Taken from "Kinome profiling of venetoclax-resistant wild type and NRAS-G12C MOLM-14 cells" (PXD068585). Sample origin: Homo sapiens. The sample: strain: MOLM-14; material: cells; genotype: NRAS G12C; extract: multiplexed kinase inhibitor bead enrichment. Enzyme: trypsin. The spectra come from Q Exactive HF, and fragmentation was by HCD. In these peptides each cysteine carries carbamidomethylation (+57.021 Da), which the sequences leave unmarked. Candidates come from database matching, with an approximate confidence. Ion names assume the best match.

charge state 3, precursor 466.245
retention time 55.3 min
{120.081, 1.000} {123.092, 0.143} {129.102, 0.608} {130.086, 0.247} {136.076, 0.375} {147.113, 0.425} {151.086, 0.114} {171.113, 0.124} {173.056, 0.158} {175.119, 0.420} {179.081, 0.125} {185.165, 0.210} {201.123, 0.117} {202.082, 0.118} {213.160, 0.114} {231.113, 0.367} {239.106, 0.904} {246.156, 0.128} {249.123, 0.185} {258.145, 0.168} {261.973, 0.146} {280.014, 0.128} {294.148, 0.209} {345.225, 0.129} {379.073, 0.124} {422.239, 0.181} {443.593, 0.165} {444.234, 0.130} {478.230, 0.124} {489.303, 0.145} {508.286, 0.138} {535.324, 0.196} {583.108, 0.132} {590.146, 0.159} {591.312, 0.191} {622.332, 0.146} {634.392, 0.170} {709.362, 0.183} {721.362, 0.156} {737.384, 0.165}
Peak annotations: y1 at 175.119; Imm-Y at 136.076; b5 at 591.312; y6 at 709.362; b2 at 258.145; y5 at 622.332; y4 at 508.286; y3 at 345.225; y2 at 246.156; b4 at 478.230
Rank 1: KEGYIPSNYVAR - very high, 99%
Explained intensity: 22%
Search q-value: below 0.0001
Source protein: Tyrosine-protein kinase HCK (HCK, P08631)
Protein positions: 124-135
Species: Homo sapiens
Neutral mass: 1395.713 Da